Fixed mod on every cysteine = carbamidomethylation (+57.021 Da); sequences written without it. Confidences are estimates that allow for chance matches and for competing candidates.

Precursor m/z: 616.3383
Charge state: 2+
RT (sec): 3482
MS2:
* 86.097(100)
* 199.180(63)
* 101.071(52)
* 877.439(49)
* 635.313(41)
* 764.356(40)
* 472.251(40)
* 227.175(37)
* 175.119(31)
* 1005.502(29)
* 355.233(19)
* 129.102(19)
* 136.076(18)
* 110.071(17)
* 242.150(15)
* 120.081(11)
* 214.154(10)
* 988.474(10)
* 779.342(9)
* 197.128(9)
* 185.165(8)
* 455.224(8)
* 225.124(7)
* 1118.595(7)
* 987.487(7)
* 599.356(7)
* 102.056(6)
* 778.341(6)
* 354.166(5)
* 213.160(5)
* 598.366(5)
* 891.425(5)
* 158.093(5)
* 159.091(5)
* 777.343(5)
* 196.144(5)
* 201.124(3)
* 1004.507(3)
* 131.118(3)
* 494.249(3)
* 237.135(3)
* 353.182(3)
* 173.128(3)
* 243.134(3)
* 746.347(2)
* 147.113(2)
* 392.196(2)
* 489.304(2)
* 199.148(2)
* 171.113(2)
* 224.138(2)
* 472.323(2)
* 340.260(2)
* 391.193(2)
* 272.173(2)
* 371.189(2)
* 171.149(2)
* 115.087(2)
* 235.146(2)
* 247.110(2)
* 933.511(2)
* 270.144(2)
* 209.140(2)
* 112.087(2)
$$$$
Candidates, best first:
#1 LLQLEYPAER: 99%
Modified residues: none
Formula: C56H90N14O17
Calculated mass: 1230.6608 Da
Matched intensity: 78%
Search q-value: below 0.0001
Order not fixed by the main ion series: P7-E9
Fragment assignments:
- 86.10: Imm-L/I
- 199.18: a2
- 101.07: Imm-Q
- 877.44: y7
- 635.31: y5
- 764.36: y6
- 472.25: y4
- 227.18: b2
- 175.12: y1
- 1005.50: y8
- 355.23: b3
- 136.08: Imm-Y
- 242.15: int. LQ
- 214.15: int. LQ-28
- 988.47: y8-17
- 455.22: y4-17
- 225.12: int. LE-18
- 987.49: y8-18
- 102.06: Imm-E
- 158.09: y1-17
- 494.25: y8-18^2+
- 353.18: int. QLE-18
- 243.13: int. LE
- 746.35: y6-18
- 371.19: int. QLE
- 112.09: Imm-R-17

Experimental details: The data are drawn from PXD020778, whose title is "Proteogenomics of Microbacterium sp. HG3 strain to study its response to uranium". The origin of the sample is Microbacterium sp. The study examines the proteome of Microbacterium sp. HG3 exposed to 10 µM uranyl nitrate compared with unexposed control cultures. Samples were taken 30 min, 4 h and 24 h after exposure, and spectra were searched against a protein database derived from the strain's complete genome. Conditions of this sample: strain: HG3. Digestion was done with trypsin. These spectra were measured on Q Exactive HF.